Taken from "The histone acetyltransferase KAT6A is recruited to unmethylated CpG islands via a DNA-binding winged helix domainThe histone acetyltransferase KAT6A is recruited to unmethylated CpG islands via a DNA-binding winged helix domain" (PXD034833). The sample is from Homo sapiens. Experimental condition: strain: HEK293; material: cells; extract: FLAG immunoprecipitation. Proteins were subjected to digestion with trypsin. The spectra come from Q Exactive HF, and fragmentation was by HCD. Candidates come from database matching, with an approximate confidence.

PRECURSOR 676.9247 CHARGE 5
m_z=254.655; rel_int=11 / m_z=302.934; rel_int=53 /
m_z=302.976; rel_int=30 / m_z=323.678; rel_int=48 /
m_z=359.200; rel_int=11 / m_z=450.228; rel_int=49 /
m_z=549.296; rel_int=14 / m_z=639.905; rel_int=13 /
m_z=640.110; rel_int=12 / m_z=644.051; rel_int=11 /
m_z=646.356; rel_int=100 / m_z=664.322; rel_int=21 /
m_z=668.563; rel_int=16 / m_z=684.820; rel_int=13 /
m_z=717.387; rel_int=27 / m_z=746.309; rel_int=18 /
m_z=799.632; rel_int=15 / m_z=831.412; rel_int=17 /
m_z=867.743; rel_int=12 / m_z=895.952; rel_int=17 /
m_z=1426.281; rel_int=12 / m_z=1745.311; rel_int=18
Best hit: SVSHENKEQDSYSVESEKKPEVM[+15.9949]APVSSTR
Reliability: 0.60
Labelled peaks: 323.678 is y6²⁺, 359.200 is y7²⁺, 450.228 is y4, 549.296 is y5, 646.356 is y6, 717.387 is y7, 746.309 is b13²⁺, 895.952 is y16²⁺